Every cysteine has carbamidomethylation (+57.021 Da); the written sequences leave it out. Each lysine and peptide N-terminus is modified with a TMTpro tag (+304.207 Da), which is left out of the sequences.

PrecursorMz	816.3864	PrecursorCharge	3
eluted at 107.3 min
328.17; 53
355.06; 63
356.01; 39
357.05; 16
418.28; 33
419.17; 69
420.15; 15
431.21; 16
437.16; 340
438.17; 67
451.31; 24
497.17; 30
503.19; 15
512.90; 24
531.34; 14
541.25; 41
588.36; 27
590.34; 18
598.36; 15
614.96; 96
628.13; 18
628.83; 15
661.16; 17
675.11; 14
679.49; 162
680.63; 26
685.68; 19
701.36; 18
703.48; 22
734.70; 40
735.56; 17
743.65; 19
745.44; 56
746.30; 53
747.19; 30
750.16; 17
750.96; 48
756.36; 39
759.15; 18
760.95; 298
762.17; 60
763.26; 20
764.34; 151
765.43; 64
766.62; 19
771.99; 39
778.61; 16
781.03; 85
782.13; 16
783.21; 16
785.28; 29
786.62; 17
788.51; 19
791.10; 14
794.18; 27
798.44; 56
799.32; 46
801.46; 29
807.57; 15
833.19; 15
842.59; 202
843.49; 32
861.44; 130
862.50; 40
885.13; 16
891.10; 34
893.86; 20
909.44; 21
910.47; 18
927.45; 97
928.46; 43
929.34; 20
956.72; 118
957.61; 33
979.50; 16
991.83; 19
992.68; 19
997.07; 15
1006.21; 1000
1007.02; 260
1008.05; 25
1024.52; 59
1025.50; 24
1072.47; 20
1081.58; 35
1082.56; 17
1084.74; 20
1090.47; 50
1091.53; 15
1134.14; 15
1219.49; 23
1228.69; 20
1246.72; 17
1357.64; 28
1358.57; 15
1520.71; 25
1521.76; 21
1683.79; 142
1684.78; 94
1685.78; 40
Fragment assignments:
- y4-H2O, 419.17
- y4, 437.16
- y4+i, 438.17
- b9^2, 614.96
- b10^2, 679.49
- b11^2, 760.95
- y7, 764.34
- y7+i, 765.43
- b12^2, 842.59
- b6, 861.44
- b6+i, 862.50
- b13^2, 891.10
- y8-H2O, 909.44
- y8, 927.45
- y8+i, 928.46
- b14^2, 956.72
- b15^2, 1006.21
- b7, 1024.52
- b7+i, 1025.50
- b8, 1081.58
- b8+i, 1082.56
- y9, 1090.47
- y9+i, 1091.53
- y10, 1219.49
- b9, 1228.69
- b10, 1357.64
- b10+i, 1358.57
- b11, 1520.71
- b11+i, 1521.76
- b12, 1683.79
- b12+i, 1684.78
Sequence: DLGDGVYGFEYYPMVPGTY - 99%
Modifications: only the fixed ones | Formula: C109[13C]7H160N20[15N]2O34S | Monoisotopic mass: 2446.1364 Da | Bonds covered: 10 of 18 | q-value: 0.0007 | Taxon: Homo sapiens | Neutral mass: 2446.137 Da | Cleavage: one end was not made by the enzyme

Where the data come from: The sample is from Homo sapiens. Retina punches were lysed in SDS/TEAB by bead beating and sonication, then S-Trap trypsin digested and TMTpro 16-plex labelled. The mixture was split into 20 online high-pH fractions, then run on low-pH 140-min RP LC on an Orbitrap Eclipse with SPS-MS3. Sample details: material: retina (macular punch inferior to fovea); mixed in multiplex: post-mortem interval 12 h and 18 h, 7 donors; fraction: high pH fraction 25% acetonitrile. The digesting enzyme was trypsin. MS instrument: Orbitrap Eclipse | fragmentation: CID. The fragment scans are low resolution (about ±0.5 m/z).